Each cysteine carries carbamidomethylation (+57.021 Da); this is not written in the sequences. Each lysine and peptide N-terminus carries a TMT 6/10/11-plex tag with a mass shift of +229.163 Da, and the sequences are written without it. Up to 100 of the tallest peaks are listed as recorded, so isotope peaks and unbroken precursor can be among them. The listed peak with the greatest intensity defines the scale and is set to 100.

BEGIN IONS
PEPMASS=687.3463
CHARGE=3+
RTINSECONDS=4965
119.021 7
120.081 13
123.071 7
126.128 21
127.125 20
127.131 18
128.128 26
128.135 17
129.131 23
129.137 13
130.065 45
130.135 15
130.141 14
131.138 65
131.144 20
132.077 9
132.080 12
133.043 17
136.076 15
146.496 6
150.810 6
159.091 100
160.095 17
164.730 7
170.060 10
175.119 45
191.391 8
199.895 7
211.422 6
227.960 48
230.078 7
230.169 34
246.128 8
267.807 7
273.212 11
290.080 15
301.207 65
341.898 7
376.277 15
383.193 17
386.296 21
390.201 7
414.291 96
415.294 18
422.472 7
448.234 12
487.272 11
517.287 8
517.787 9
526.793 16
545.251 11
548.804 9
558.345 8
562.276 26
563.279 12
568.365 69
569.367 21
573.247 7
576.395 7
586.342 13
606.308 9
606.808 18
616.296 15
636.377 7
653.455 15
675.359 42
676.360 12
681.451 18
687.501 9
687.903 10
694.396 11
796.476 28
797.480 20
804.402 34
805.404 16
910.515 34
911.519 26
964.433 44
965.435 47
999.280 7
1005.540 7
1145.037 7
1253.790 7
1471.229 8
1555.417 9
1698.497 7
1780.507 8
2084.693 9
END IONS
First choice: ALPGIDNWCEINCLR
Reliability: very strong, 99%
PTMs: only the fixed ones
Backbone bonds with an ion: 12 of 14
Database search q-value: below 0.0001
Precursor neutral mass: 2059.017 Da
Residues the ladder does not order: P3-G4, C13-L14
Annotated peaks:
126.13 → reporter
127.13 → reporter
127.13 → reporter
128.13 → reporter
128.14 → reporter
129.13 → reporter
129.14 → reporter
130.14 → reporter
130.14 → reporter
131.14 → reporter
131.14 → reporter
133.04 → imm. C(cam)
159.09 → imm. W
160.10 → imm. W iso1
175.12 → y1
230.08 → DN internal
230.17 → tag ion
273.21 → a1
290.08 → CE internal
301.21 → b1
383.19 → PGID internal
386.30 → a2
414.29 → b2
415.29 → b2 iso1
448.23 → y3
545.25 → y4-NH3
562.28 → y4
563.28 → y4 iso1
568.37 → b4
569.37 → b4 iso1
653.46 → a5
675.36 → y5
676.36 → y5 iso1
681.45 → b5
796.48 → b6
797.48 → b6 iso1
804.40 → y6
805.40 → y6 iso1
910.52 → b7
911.52 → b7 iso1
964.43 → y7
965.44 → y7 iso1

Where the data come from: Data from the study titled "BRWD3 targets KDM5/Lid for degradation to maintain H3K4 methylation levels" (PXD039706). Organism(s): Drosophila melanogaster. Sample conditions: material: embryos; time: 18-24 h after egg laying; extract: anti-HA immunoprecipitation; mixed conditions: BRWD3-HA IP and Oregon-R control IP, 3 replicates each. Peptides were generated by digestion with trypsin. Instrument: Orbitrap Fusion (fragmentation by HCD).